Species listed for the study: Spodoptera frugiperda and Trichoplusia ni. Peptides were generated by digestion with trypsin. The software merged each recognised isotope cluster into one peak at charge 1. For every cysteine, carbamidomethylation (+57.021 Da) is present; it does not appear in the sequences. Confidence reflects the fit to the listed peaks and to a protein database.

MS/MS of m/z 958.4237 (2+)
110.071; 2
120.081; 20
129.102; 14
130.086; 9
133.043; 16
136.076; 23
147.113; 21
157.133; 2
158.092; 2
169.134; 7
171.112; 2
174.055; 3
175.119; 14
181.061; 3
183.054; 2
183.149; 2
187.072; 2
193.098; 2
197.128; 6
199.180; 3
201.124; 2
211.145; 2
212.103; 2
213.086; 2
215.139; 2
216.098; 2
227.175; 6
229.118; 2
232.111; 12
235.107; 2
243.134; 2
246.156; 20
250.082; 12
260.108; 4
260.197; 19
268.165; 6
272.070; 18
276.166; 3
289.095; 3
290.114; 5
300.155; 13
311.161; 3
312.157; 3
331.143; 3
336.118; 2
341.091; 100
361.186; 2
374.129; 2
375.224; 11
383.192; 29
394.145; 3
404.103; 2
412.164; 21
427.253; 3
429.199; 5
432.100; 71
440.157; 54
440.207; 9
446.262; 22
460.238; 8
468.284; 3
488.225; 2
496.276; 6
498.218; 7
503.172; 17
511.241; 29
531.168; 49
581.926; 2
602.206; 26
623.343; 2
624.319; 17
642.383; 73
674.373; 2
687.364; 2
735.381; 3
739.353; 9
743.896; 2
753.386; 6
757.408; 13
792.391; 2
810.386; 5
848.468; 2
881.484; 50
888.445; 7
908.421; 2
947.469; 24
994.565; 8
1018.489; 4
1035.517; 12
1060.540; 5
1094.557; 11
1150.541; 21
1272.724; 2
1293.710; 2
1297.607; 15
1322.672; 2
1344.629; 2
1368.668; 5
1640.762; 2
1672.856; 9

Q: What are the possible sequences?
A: QCCVAFDFMDPVADLK, probability 0.99

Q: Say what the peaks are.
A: {"642.383": "y6", "432.100": "b3-17", "531.168": "b4-17", "383.192": "int(DPVA)", "602.206": "b5-17", "446.262": "y4", "1150.541": "y10", "147.113": "y1", "120.081": "Imm-F", "260.197": "y2", "272.070": "b2-17", "133.043": "Imm-C(cam)", "1297.607": "y11", "129.102": "y1-18", "300.155": "int(ADL)", "757.408": "y7", "1035.517": "y9", "375.224": "y3", "130.086": "y1-17", "888.445": "y8", "496.276": "int(PVADL)", "268.165": "int(PVA)", "1018.489": "y9-17", "289.095": "b2", "394.145": "int(DFM)", "331.143": "int(CVA)", "312.157": "int(DPV)"}

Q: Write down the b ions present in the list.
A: b2.

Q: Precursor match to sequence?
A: Taking 958.4230 as the calculated m/z, the error equals +0.7 ppm.

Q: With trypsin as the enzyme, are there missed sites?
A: None.

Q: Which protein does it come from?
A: Serine/threonine protein phosphatase 2A regulatory subunit (LOC118275692, A0A9R0EUB7, Spodoptera frugiperda), residues 63 to 78; it is shared, with other genes numbering 1.